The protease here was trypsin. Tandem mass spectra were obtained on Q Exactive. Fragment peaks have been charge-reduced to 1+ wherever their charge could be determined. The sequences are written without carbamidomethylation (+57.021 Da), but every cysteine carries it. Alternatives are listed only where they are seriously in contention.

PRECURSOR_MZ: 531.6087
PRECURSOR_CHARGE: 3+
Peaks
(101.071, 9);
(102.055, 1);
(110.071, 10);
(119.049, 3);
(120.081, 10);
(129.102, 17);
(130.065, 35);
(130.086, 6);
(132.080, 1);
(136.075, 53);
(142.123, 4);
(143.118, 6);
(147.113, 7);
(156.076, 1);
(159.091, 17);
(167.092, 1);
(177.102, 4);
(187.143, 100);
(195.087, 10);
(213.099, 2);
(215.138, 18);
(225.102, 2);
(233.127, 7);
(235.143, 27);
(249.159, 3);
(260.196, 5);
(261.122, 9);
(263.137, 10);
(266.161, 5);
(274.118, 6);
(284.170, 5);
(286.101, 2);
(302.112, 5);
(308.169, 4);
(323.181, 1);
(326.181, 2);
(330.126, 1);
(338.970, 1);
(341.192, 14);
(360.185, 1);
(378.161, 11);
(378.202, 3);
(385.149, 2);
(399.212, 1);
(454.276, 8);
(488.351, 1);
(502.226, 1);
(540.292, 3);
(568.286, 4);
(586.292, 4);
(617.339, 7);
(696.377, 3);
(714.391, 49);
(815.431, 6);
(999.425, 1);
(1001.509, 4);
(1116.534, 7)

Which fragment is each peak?
y1+ +K (147.113), y2+ +H (284.170), y3+ +G (341.192), y4+ +I (454.276), y5+ +Y (617.339), y6+ +P (714.391), y7+ +T (815.431), y8+ +W (1001.509), y9+ +D (1116.534), b2+ +TL (215.138), b3+ +Y (378.202), y1-H2O+ (129.102), y1-NH3+ (130.086), y2-H2O+ (266.161), y3-H2O+ (323.181), y7-H2O++ (399.212), b3-H2O+ (360.185), a2+ (187.143), internal-GH-CO (167.092), internal-GH (195.087), internal-PY-CO (233.127), internal-YV-CO (235.143), internal-PY (261.122), internal-YV (263.137), internal-DW-CO (274.118), internal-DW (302.112), internal-IGH (308.169), internal-YVD (378.161), internal-VDWT (502.226), internal-PYIGH (568.286), imm H (110.071), imm Y (136.075), imm W (159.091)

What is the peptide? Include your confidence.
TLYVDWTPYIGHK
Estimated confidence: 0.99
Not ruled out: n/a

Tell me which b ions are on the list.
b2 and b3.

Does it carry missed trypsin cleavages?
Missed cleavages: none.